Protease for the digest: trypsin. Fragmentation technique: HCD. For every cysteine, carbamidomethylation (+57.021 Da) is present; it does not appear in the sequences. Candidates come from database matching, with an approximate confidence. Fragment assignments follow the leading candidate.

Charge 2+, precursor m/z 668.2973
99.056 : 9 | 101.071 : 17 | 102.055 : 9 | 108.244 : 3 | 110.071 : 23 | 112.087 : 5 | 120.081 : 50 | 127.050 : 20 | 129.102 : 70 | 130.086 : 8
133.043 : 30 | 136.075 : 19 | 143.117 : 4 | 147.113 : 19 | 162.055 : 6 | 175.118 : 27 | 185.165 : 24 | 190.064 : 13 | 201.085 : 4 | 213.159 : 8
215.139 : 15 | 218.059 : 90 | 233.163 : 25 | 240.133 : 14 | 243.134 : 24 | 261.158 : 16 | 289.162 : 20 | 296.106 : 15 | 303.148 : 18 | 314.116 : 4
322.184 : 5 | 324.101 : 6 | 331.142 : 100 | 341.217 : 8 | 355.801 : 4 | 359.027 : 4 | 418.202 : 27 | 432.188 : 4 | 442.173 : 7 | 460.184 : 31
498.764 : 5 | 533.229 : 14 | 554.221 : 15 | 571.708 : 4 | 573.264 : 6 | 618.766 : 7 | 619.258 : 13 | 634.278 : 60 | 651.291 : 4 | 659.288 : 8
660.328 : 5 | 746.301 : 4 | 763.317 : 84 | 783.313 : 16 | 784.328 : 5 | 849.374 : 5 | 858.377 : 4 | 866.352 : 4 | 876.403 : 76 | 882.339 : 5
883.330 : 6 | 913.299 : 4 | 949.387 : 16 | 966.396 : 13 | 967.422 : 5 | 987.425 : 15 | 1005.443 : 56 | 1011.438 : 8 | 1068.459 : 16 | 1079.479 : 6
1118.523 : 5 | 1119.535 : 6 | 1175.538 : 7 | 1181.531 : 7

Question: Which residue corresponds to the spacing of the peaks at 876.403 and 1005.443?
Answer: The gap is 129.040, which matches glutamate (E), residue mass 129.043.

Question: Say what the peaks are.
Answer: imm(E) (102.055), imm(R-NH3) (112.087), a1 (133.043), y1 (175.118), a2 (190.064), int. LE-CO (215.139), b2 (218.059), int. LE (243.134), y2 (289.162), a3 (303.148), b3 (331.142), y3 (418.202), a4 (432.188), b4-H2O (442.173), b4 (460.184), y4 (533.229), b5 (573.264), y5 (634.278), precursor-H2O++ (659.288), y6 (763.317), y7 (876.403), y8-H2O (987.425), y8 (1005.443), y9 (1118.523), y9 isotope (1119.535), y10 (1175.538)

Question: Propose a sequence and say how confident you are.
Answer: CGLELETDENR - firm

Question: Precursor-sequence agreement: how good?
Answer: Error in ppm: +2.1 (calculated m/z 668.2959).

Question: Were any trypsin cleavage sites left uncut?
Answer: The peptide contains none.